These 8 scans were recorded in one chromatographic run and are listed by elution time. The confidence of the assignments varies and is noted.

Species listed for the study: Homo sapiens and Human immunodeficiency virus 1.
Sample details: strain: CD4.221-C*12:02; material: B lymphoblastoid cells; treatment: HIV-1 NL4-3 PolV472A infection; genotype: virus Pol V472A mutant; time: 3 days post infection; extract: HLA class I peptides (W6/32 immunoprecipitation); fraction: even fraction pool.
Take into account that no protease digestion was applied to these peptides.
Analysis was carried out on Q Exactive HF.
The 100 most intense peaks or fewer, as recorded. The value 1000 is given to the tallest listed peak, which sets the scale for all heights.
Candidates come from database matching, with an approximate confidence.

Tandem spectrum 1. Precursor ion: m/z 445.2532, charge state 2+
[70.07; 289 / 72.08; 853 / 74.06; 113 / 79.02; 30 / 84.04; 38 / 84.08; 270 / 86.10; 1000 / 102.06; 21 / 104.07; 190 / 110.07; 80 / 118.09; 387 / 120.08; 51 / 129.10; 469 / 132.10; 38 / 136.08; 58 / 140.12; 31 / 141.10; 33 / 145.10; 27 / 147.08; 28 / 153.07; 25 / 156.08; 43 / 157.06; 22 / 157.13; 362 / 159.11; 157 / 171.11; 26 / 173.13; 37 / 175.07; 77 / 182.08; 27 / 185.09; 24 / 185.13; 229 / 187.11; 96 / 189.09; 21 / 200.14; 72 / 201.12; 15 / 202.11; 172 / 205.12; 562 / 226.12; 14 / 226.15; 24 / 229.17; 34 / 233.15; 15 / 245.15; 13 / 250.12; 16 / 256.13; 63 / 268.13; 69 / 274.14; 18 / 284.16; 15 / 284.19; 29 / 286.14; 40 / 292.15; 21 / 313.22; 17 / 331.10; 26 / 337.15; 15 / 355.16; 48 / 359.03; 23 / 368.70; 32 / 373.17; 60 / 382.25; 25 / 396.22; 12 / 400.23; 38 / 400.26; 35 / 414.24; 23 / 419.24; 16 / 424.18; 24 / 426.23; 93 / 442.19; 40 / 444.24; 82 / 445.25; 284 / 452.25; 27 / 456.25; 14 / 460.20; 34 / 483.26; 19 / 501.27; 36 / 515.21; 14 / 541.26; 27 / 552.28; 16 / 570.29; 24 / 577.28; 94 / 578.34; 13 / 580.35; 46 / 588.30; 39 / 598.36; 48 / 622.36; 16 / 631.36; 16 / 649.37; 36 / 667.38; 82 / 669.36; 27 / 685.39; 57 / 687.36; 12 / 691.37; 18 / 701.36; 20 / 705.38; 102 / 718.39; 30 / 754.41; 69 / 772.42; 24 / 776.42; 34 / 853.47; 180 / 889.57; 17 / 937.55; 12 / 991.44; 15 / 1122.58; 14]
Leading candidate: LAKPSTSSV, very strong, 98%
Identified fragments: 70.07 imm(P), 72.08 imm(V), 74.06 imm(T), 84.08 imm(K-NH3), 86.10 imm(L/I), 118.09 y1, 147.08 int. SS-CO, 157.06 int. SS-H2O, 157.13 a2, 175.07 int. SS, 185.09 int. PS, 185.13 b2, 187.11 y2-H2O, 189.09 int. ST, 200.14 int. AK, 205.12 y2, 226.15 int. KP, 268.13 int. PST-H2O, 274.14 y3-H2O, 286.14 int. PST, 292.15 y3, 313.22 b3, 373.17 int. PSTS, 414.24 int. KPST, 445.25 prec(2+), 460.20 int. PSTSS, 577.28 y6, 580.35 b6-H2O, 598.36 b6, 667.38 b7-H2O, 685.39 b7, 687.36 y7-H2O, 705.38 y7, 754.41 b8-H2O, 772.42 b8, 776.42 y8

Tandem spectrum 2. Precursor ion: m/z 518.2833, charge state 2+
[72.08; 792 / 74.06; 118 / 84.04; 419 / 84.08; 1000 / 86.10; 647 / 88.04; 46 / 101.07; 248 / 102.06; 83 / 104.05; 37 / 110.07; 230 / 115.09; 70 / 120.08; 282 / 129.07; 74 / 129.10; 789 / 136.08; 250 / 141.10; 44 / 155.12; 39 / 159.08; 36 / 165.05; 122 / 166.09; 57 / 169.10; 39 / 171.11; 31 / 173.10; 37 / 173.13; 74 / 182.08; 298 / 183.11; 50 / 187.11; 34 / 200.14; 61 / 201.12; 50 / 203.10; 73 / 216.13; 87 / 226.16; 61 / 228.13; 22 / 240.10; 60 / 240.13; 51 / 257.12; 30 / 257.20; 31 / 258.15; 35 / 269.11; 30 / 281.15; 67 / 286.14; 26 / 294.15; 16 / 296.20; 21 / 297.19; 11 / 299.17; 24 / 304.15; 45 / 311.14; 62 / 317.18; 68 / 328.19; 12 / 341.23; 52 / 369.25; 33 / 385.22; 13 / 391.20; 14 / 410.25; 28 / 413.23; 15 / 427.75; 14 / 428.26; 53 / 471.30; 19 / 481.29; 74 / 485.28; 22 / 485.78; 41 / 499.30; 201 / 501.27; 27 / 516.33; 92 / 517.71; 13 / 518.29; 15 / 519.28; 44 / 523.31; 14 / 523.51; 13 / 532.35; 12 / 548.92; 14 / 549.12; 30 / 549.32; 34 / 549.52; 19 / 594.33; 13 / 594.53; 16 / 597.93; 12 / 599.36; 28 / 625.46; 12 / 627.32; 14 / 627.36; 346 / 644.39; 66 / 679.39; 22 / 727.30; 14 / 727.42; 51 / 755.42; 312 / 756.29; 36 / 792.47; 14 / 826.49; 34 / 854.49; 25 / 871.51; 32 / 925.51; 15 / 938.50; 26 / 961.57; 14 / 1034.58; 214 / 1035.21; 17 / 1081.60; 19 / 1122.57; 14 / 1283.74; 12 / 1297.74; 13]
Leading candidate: RAISAQQVY, very strong, 99%
Identified fragments: 72.08 imm(V), 84.04 imm(Q-NH3), 86.10 imm(L/I), 101.07 imm(Q), 136.08 imm(Y), 182.08 y1, 281.15 y2, 341.23 b3, 391.20 y3-H2O, 410.25 b4-H2O, 427.75 b8(2+), 428.26 b4, 471.30 a5, 481.29 b5-H2O, 499.30 b5, 599.36 a6, 627.36 b6, 727.42 a7, 755.42 b7, 826.49 a8, 854.49 b8

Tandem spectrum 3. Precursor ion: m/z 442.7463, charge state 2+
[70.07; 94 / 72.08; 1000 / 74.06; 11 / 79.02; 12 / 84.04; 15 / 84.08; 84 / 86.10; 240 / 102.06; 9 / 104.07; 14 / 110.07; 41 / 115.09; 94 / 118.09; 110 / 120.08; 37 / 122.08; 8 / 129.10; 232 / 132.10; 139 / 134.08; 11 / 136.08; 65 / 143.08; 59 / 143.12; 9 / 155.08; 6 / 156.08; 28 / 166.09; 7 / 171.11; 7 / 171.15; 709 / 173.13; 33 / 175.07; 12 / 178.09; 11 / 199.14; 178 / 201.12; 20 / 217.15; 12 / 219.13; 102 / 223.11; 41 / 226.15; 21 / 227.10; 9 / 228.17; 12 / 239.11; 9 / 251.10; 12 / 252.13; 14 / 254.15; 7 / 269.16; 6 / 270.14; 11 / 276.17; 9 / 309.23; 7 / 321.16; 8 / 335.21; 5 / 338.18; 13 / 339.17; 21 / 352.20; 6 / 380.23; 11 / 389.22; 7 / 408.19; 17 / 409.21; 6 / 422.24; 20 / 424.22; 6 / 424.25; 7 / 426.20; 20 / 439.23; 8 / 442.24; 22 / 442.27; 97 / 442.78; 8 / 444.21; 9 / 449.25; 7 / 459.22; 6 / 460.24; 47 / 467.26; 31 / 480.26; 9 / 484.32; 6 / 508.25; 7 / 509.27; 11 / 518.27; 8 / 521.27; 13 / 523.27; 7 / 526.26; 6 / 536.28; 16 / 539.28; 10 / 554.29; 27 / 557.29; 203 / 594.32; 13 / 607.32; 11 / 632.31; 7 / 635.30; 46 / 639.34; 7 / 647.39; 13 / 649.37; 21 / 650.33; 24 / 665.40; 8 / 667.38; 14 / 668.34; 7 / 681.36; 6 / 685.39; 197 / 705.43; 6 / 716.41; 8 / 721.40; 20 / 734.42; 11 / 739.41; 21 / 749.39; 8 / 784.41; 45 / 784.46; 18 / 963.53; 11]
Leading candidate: AASLHTSVV, weak, 40%; or KPPGSSLQA, very weak, 15%; or KAAGPELQA, very weak, 10%
The fragments do not clearly separate these candidates.
Identified fragments, assuming the first: 72.08 imm(V), 74.06 imm(T), 86.10 imm(L/I), 110.07 imm(H), 115.09 a2, 118.09 y1, 143.08 b2, 199.14 y2-H2O, 217.15 y2, 338.18 int. SLH, 352.20 int. LHT, 439.23 int. SLHT, 480.26 b5, 650.33 b7-H2O, 668.34 b7, 749.39 b8-H2O

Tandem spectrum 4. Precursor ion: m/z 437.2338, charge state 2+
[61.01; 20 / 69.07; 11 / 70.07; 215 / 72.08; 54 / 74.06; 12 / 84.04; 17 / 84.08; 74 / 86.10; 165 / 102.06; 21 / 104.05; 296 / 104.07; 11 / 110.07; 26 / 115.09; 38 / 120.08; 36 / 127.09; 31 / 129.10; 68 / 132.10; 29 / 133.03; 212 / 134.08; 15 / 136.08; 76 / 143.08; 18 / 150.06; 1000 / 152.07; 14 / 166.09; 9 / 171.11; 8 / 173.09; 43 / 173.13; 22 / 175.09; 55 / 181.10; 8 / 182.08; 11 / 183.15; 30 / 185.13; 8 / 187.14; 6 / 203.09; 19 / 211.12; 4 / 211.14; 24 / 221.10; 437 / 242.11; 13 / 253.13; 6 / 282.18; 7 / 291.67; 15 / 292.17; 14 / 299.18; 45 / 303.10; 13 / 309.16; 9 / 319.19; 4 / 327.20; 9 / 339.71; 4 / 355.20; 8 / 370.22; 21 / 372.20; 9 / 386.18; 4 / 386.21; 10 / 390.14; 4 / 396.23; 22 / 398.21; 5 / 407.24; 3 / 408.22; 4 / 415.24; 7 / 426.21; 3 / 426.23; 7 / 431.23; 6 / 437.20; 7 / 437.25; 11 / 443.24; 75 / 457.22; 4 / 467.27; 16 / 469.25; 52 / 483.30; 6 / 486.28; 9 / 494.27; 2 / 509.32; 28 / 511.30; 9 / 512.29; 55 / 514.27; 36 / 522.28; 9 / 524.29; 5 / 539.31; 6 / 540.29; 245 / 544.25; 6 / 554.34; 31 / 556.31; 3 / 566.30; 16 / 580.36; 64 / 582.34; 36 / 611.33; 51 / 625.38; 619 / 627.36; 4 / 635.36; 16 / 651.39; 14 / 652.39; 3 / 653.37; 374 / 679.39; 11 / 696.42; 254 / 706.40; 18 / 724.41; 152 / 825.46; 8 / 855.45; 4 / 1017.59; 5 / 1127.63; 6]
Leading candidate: AARSGPLAM, very strong, 99%
Identified fragments: 70.07 imm(P), 86.10 imm(L/I), 104.05 imm(M), 115.09 a2, 143.08 b2, 150.06 y1, 183.15 int. PL-CO, 185.13 int. LA, 203.09 y2-H2O, 211.14 int. PL, 221.10 y2, 242.11 int. SGP, 282.18 int. PLA, 299.18 b3, 355.20 int. SGPL, 372.20 int. ARSG, 386.21 b4, 398.21 int. RSGP, 415.24 a5, 426.21 b5-NH3, 431.23 y4, 443.24 b5, 512.29 a6, 522.28 b6-H2O, 540.29 b6, 625.38 a7, 635.36 b7-H2O, 653.37 b7, 696.42 a8, 706.40 b8-H2O, 724.41 b8

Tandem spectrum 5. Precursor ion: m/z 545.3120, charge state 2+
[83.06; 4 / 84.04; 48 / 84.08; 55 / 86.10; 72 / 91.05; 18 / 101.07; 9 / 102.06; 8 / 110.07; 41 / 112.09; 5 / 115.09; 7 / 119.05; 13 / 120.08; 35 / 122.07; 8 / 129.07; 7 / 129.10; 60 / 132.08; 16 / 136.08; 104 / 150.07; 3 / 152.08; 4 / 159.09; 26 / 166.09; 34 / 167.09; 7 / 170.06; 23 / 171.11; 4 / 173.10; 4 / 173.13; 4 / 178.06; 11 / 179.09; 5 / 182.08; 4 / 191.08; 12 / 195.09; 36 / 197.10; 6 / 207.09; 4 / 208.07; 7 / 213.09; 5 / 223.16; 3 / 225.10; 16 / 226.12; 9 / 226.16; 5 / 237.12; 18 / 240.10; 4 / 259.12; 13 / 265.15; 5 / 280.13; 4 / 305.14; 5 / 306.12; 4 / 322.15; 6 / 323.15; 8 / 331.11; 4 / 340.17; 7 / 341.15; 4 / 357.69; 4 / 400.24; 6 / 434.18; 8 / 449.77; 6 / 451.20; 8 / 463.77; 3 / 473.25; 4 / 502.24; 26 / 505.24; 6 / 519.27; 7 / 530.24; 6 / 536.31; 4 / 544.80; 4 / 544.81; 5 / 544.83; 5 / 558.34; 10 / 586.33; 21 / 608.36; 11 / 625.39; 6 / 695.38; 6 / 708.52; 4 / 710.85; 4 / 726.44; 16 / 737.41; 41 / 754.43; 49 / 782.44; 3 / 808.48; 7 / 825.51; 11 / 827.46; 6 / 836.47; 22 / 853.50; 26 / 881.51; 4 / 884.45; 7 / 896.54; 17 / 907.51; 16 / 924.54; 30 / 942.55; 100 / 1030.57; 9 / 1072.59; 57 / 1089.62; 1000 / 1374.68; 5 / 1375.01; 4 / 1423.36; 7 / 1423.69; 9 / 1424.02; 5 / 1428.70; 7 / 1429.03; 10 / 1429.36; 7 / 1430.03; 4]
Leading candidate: LRRAQEVAF, weak, 55%; or RARLQEVAF, very weak, 30%
The fragments do not clearly separate these candidates.
Identified fragments, assuming the first: 84.04 imm(E-H2O), 86.10 imm(L/I), 101.07 imm(Q), 102.06 imm(E), 112.09 imm(R-NH3), 120.08 imm(F), 166.09 y1, 237.12 y2, 536.31 prec-H2O(2+), 608.36 b5-NH3, 625.39 b5, 726.44 a6, 737.41 b6-NH3, 754.43 b6, 825.51 a7, 836.47 b7-NH3, 853.50 b7, 896.54 a8, 907.51 b8-NH3, 924.54 b8, 1089.62 prec

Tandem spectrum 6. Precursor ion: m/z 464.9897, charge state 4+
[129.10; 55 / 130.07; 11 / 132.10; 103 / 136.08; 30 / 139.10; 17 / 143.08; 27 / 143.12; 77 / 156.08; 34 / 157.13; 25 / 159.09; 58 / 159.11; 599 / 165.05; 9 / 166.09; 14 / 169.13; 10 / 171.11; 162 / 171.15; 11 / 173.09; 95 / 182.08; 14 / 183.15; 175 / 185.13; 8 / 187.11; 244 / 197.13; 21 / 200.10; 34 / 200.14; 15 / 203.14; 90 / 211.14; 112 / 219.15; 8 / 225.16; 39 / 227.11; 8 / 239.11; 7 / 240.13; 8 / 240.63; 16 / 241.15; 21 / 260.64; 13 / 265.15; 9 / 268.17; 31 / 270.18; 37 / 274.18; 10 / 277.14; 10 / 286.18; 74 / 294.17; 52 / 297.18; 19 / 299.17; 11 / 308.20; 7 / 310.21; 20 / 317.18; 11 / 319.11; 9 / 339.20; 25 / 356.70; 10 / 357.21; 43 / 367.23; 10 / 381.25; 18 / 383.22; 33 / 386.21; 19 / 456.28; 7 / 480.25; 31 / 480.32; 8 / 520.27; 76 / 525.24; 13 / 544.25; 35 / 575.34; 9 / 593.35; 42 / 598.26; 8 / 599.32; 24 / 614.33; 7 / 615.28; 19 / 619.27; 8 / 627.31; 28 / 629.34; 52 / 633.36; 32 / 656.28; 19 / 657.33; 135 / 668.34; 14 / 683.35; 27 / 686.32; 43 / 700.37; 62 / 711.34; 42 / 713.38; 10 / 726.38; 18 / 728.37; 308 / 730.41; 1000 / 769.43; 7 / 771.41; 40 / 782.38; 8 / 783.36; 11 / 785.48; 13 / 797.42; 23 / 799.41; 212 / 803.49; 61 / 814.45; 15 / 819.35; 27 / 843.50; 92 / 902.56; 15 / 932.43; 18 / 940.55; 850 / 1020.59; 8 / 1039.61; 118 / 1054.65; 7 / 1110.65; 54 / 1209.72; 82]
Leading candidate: RHWFVAKLYMNTHPG, strong, 90%
Identified fragments: 136.08 imm(Y), 159.09 imm(W), 173.09 y2, 240.63 b3(2+), 277.14 b2-NH3, 294.17 b2, 480.25 b3, 525.24 y5, 599.32 a4, 627.31 b4, 656.28 y6, 726.38 b5, 769.43 a6, 797.42 b6, 819.35 y7, 932.43 y8, 1020.59 b8-H2O
Likely interfering peptide: SVVAVPLPLHRAH [z=3] - 156.08 y1, 187.11 b2, 227.11 y2, 286.18 b3, 357.21 b4, 383.22 y3, 456.28 b5, 520.27 y4, 633.36 y5, 730.41 y6, 843.50 y7, 940.55 y8, 1039.61 y9, 1110.65 y10, 1209.72 y11

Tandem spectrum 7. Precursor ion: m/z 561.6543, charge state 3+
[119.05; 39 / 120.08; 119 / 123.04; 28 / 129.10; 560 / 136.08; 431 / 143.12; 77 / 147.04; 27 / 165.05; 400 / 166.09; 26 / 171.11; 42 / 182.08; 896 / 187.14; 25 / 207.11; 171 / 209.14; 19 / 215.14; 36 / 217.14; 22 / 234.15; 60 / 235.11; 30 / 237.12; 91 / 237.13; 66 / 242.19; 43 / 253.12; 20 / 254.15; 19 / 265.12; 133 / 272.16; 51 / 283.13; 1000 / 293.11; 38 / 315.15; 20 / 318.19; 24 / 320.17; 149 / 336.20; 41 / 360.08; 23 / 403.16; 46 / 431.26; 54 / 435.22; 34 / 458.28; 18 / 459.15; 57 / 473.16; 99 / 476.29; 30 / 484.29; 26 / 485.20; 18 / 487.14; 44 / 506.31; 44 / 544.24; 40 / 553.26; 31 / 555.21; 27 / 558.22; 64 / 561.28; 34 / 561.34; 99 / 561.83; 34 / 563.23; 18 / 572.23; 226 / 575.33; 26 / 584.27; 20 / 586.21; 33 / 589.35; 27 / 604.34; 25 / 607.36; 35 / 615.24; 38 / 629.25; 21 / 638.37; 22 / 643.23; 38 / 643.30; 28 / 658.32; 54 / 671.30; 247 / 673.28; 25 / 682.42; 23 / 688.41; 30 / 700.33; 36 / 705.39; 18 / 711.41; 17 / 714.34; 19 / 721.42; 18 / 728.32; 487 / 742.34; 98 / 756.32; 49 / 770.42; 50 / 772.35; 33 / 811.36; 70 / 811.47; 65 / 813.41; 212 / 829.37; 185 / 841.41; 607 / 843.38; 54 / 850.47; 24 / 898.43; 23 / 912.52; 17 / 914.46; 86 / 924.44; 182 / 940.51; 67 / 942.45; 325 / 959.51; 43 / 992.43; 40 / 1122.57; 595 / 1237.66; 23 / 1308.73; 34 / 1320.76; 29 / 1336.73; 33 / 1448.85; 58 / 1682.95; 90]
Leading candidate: SFKLQTKEFQVLKS, strong, 90%
Identified fragments: 120.08 imm(F), 207.11 a2, 215.14 y4-NH3(2+), 234.15 y2, 235.11 b2, 458.28 b4-H2O, 476.29 b4, 604.34 b5, 705.39 b6, 721.42 y6, 850.47 y7, 1237.66 b10, 1308.73 a11, 1320.76 y11, 1336.73 b11, 1448.85 y12, 1682.95 prec

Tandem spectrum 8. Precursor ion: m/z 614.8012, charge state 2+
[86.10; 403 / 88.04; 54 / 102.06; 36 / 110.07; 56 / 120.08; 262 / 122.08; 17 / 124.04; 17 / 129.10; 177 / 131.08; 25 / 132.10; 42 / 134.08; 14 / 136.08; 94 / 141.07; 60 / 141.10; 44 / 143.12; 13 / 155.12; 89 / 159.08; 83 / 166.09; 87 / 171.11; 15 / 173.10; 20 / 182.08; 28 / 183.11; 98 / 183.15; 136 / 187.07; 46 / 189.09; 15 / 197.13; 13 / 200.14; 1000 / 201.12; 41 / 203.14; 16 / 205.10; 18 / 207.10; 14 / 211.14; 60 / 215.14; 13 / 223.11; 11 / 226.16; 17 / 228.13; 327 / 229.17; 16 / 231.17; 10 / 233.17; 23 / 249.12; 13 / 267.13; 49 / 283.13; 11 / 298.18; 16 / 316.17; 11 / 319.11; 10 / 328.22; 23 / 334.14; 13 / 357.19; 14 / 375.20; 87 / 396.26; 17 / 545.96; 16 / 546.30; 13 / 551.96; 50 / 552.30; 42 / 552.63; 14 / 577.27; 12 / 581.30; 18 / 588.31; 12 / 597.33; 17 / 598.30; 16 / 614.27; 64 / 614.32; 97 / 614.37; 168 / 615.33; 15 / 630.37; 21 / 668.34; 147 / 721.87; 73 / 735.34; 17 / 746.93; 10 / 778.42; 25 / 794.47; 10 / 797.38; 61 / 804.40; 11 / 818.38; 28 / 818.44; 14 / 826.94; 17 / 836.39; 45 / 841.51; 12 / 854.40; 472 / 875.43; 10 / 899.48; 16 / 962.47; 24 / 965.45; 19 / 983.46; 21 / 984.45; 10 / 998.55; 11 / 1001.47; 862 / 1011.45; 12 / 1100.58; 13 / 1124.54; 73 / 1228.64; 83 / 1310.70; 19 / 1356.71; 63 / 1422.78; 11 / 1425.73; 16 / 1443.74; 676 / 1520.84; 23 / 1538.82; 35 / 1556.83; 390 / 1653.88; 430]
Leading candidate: NIFGESRASTF, very strong, 99%
Identified fragments: 86.10 imm(L/I), 102.06 imm(E), 120.08 imm(F), 131.08 int. AS-CO, 141.07 int. AS-H2O, 159.08 int. AS, 166.09 y1, 187.07 int. GE, 189.09 int. ST, 200.14 a2, 205.10 int. FG, 228.13 b2, 249.12 y2-H2O, 267.13 y2, 334.14 int. FGE, 357.19 b3-H2O, 375.20 b3, 581.30 y5, 668.34 y6, 797.38 y7, 804.40 b7, 836.39 y8-H2O, 854.40 y8, 875.43 b8, 962.47 b9, 983.46 y9-H2O, 1001.47 y9